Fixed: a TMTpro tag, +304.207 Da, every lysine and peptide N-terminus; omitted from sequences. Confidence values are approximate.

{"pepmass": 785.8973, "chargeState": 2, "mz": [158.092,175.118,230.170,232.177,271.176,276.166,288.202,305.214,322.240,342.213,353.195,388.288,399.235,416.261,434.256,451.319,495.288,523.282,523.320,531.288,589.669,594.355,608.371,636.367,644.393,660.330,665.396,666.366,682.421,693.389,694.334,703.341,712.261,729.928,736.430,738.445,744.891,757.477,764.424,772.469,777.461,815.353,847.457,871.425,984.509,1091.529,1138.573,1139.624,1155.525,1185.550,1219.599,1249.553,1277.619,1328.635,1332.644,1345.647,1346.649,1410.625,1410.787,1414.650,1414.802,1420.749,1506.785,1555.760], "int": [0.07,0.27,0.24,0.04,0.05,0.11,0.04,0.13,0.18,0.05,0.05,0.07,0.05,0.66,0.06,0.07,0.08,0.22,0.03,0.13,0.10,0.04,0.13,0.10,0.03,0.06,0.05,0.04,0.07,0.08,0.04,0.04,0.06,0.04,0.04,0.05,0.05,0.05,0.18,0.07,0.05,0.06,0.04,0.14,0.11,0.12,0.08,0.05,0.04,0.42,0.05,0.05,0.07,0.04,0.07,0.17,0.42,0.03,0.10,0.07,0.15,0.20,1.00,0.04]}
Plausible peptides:
#1 W[+31.9898]IGAM[+15.9949]EDQLR (90%)
Formula: C61[13C]7H108N16[15N]2O22S
Matched intensity: 37%
Cleavages seen: 9 of 9
Source protein: Spectrin beta chain, erythrocytic (Sptb, P15508)
Protein's organism: Mus musculus
Measured neutral mass: 1569.780 Da
Order taken from the database: none
Assigned peaks:
y1-17 158.092
y1 175.118
y2-17 271.176
y2 288.202
intact tag 305.214
y3-17 399.235
y3 416.261
a1 495.288
b1 523.282
y4 531.288
a2 608.371
b2 636.367
y5 660.330
a3 665.396
b3 693.389
a4 736.430
b4 764.424
b5-64 847.457
y8-64 871.425
y9-64 984.509
b7-64 1091.529
b7 1155.525

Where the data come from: The sample was sourced from Mus musculus. Experimental condition: strain: C57BL/6J; genotype: wild type; mixed in run: ages 6, 15, 24 and 30 months. The protease used was trypsin. The experiment used Orbitrap Fusion Lumos as its mass spectrometer.